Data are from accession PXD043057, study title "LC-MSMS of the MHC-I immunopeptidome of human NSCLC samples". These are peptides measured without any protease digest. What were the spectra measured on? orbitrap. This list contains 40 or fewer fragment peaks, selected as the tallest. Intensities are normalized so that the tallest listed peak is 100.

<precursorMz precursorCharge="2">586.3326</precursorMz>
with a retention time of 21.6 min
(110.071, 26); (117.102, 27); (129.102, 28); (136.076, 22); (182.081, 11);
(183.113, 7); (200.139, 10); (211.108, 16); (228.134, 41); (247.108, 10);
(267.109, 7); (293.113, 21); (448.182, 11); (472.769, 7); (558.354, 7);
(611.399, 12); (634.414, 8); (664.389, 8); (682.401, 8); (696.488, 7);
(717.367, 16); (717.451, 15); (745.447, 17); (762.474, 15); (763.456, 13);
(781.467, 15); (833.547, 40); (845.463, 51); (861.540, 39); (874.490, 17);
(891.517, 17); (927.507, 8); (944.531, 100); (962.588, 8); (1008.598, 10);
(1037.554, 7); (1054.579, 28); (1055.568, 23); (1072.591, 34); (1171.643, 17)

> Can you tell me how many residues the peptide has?
Number of residues: 9.

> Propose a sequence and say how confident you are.
VQVKRIHEY
Reliability: 99%
Close rivals: none

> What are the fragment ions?
y1 (182.081), y3 (448.182), y5 (717.367), y6 (845.463), y7 (944.531), y7++ (472.769), y8 (1072.591), b2 (228.134), b5 (611.399), b7 (861.540), y2-H2O (293.113), y7-NH3 (927.507), y8-H2O (1054.579), y8-NH3 (1055.568), b2-NH3 (211.108), a2 (200.139), a7 (833.547), int HE (267.109), imm H (110.071), imm Y (136.076)